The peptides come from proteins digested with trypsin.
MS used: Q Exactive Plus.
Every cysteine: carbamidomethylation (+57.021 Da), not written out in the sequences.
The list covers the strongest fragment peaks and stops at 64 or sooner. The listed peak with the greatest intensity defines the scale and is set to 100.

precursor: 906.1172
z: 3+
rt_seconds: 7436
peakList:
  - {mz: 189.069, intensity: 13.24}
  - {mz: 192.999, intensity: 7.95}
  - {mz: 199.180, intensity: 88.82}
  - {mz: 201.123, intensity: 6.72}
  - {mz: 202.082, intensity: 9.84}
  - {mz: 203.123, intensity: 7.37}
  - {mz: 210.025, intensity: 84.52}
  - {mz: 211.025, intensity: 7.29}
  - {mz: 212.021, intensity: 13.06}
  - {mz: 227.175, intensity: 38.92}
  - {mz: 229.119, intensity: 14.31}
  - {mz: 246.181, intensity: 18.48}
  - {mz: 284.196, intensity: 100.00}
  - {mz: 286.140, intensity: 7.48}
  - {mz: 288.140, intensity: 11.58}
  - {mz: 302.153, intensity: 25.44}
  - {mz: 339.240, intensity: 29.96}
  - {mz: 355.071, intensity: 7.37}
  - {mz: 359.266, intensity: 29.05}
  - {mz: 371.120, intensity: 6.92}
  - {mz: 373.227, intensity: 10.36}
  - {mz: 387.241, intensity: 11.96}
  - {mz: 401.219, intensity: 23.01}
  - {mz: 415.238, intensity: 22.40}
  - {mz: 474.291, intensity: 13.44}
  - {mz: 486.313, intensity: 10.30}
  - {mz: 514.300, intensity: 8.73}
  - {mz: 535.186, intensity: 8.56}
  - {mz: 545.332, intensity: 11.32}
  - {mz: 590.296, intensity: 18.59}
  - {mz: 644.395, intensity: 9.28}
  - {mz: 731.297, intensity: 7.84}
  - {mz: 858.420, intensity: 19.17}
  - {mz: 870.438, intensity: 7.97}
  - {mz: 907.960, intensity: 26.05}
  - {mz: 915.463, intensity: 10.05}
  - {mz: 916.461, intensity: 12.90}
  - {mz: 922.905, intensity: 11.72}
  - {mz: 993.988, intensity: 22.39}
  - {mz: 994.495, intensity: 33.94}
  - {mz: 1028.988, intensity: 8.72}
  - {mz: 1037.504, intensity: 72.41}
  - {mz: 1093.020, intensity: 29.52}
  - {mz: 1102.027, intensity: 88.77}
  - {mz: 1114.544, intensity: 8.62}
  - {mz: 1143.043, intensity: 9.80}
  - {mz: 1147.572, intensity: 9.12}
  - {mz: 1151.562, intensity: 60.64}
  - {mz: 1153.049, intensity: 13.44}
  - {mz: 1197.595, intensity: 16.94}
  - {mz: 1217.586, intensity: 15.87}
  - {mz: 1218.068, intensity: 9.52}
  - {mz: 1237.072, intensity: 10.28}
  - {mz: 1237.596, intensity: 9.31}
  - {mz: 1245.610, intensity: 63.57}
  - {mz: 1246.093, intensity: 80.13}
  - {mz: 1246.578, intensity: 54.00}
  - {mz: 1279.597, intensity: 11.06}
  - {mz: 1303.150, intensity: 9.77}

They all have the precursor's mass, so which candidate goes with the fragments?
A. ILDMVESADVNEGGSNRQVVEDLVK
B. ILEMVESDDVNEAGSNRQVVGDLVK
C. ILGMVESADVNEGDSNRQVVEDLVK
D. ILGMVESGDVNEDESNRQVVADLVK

Option D: ILGMVESGDVNEDESNRQVVADLVK. Matches among the b and y ions: 5 for A, 5 for B, 13 for C and 16 for D.

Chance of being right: 0.99
Interpreted peaks:
m/z 189.069: internal GM
m/z 199.180: a2
m/z 201.123: internal VE-CO
m/z 202.082: internal SN
m/z 227.175: b2
m/z 229.119: internal VE
m/z 246.181: y2
m/z 284.196: b3
m/z 286.140: internal VAD
m/z 302.153: internal LGM
m/z 359.266: y3
m/z 387.241: a4
m/z 401.219: internal LGMV
m/z 415.238: b4
m/z 474.291: y4
m/z 486.313: a5
m/z 514.300: b5
m/z 545.332: y5
m/z 644.395: y6
m/z 858.420: y15^2+
m/z 907.960: y16^2+
m/z 993.988: y18^2+
m/z 994.495: y18^2+ isotope
m/z 1028.988: y19-NH3^2+
m/z 1037.504: y19^2+
m/z 1093.020: y20-H2O^2+
m/z 1102.027: y20^2+
m/z 1143.043: y21-NH3^2+
m/z 1151.562: y21^2+
m/z 1237.072: y23-NH3^2+
m/z 1245.610: y23^2+